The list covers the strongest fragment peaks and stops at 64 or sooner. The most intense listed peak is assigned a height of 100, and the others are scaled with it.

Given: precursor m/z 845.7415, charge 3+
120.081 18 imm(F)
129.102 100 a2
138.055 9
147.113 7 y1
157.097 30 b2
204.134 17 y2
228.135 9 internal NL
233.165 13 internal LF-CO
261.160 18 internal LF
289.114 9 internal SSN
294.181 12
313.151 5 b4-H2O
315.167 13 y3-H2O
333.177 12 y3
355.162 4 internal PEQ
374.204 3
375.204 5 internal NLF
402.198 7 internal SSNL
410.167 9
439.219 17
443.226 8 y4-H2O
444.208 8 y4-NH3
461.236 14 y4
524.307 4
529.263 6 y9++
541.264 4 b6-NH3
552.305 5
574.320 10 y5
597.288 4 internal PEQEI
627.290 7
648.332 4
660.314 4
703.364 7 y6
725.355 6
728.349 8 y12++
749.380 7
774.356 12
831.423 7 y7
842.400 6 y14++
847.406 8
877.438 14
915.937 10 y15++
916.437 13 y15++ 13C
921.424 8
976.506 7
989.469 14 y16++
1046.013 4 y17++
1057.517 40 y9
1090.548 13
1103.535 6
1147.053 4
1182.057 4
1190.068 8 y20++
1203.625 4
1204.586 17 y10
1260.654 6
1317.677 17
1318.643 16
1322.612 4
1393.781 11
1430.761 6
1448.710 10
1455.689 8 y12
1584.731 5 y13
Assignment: GVSSNLFFVEHNFPEQEIQEGK, near certain, 99%
PTMs: none
Mass error: -2.0 ppm
Share of listed intensity explained: 67%
Protein match: NFX1-type zinc finger-containing protein 1 (ZNFX1, Q9P2E3)
Position in protein: 1105-1126
Organism: Homo sapiens
Neutral mass: 2534.203 Da

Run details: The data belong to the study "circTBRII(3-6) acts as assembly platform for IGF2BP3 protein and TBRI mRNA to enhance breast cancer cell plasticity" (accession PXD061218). Organism of origin: Homo sapiens. Sample conditions: strain: MDA-MB-231; material: cell lysate; extract: RNA pull-down with biotinylated antisense probe, on-bead tryptic digest. Digestion of the proteins employed trypsin. How were the spectra acquired? On Orbitrap Exploris 480, using HCD.